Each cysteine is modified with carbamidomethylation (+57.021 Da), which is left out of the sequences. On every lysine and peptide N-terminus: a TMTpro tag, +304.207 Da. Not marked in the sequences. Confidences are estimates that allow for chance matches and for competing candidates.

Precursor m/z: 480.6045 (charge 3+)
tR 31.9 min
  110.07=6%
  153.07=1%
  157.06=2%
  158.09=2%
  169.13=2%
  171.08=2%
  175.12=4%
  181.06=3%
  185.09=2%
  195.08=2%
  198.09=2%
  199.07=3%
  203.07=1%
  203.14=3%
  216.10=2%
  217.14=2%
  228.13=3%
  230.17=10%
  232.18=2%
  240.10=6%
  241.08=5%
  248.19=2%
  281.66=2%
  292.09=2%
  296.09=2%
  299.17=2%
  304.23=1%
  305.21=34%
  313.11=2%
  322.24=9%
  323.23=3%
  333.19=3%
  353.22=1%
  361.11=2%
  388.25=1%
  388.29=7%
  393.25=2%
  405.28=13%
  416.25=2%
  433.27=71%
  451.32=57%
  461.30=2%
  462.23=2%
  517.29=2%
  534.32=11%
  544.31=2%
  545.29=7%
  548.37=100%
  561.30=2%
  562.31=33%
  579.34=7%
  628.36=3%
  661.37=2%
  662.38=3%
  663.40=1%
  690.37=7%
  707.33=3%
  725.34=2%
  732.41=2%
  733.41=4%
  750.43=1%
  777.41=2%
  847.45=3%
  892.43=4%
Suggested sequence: QEQSDPK
Match confidence: 99%
Precursor mass error: +0.3 ppm
Share of listed intensity explained: 73%
Bonds covered: 6 of 6
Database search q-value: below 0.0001
Organism: Mus musculus
Neutral mass: 1438.792 Da
Order not shown by the fragments: none
Peak assignments:
  110.07=6% <?>
  153.07=1% <?>
  157.06=2% <?>
  158.09=2% <?>
  169.13=2% <?>
  171.08=2% <?>
  175.12=4% <?>
  181.06=3% <?>
  185.09=2% <?>
  195.08=2% <?>
  198.09=2% <int. QS-H2O>
  199.07=3% <?>
  203.07=1% <int. SD>
  203.14=3% <?>
  216.10=2% <int. QS>
  217.14=2% <?>
  228.13=3% <?>
  230.17=10% <?>
  232.18=2% <?>
  240.10=6% <?>
  241.08=5% <?>
  248.19=2% <?>
  281.66=2% <?>
  292.09=2% <?>
  296.09=2% <?>
  299.17=2% <?>
  304.23=1% <?>
  305.21=34% <tag ion>
  313.11=2% <?>
  322.24=9% <?>
  323.23=3% <?>
  333.19=3% <?>
  353.22=1% <?>
  361.11=2% <?>
  388.25=1% <?>
  388.29=7% <?>
  393.25=2% <?>
  405.28=13% <a1+>
  416.25=2% <?>
  433.27=71% <b1+>
  451.32=57% <y1+>
  461.30=2% <?>
  462.23=2% <?>
  517.29=2% <?>
  534.32=11% <a2+>
  544.31=2% <b2-H2O+>
  545.29=7% <b2-NH3+>
  548.37=100% <y2+>
  561.30=2% <?>
  562.31=33% <b2+>
  579.34=7% <?>
  628.36=3% <?>
  661.37=2% <?>
  662.38=3% <a3+>
  663.40=1% <y3+>
  690.37=7% <b3+>
  707.33=3% <?>
  725.34=2% <?>
  732.41=2% <?>
  733.41=4% <y4-NH3+>
  750.43=1% <y4+>
  777.41=2% <b4+>
  847.45=3% <?>
  892.43=4% <b5+>

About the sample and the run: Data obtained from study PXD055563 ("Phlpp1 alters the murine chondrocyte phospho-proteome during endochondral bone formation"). The sample is from Mus musculus. Protein cleavage by trypsin. The instrument was Orbitrap Fusion Lumos.